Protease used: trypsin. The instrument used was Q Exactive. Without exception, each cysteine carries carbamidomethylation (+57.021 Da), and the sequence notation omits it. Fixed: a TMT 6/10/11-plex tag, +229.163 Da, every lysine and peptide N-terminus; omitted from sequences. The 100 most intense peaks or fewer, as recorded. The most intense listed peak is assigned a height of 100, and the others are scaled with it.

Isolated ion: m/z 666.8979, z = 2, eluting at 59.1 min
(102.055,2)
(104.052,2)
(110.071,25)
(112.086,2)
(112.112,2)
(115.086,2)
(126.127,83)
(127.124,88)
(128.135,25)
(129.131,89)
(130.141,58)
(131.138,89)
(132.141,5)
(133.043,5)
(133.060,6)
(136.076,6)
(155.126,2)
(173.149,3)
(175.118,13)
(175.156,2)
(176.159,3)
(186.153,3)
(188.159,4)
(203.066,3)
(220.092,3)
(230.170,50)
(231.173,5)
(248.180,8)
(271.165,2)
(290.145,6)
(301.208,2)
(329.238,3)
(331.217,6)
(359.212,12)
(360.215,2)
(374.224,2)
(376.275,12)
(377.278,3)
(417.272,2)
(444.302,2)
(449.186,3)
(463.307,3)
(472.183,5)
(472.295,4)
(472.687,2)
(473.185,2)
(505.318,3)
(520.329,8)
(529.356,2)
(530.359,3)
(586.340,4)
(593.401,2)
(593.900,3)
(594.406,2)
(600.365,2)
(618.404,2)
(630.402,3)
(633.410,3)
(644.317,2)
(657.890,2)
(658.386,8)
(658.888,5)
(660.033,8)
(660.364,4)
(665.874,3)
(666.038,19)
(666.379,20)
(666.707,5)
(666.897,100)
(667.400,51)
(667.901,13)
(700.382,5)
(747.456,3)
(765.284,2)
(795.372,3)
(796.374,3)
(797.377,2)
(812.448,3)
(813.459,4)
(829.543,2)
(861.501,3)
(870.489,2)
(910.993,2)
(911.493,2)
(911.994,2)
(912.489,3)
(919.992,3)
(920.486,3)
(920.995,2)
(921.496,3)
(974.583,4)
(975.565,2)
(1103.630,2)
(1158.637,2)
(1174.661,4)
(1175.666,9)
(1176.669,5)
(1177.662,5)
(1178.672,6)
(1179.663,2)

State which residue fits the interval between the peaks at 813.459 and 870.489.
That is a gap of 57.030, so it matches glycine (G) (residue mass 57.021).

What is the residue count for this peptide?
8 residues in total.

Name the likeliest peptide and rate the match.
ELNNLGSK (very strong, 99%)

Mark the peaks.
ion	m/z
y1	376.28
y2	463.31
y3	520.33
y4	633.41
y5	747.46
y6	861.50
y7	974.58
b1	359.21
b2	472.30
b3	586.34
b4	700.38
b5	813.46
b6	870.49
a1	331.22
a2	444.30
parent-H2O++	657.89
parent-NH3++	658.39
parent++	666.90
Imm-E	102.06
cleaved tag	230.17
reporter	126.13
reporter	127.12
reporter	128.14
reporter	129.13
reporter	130.14
reporter	131.14
reporter M+1	132.14
cleaved tag M+1	231.17
b1 M+1	360.22
y1 M+1	377.28
parent-NH3++ M+1	658.89
parent++ M+1	667.40
parent++ M+2	667.90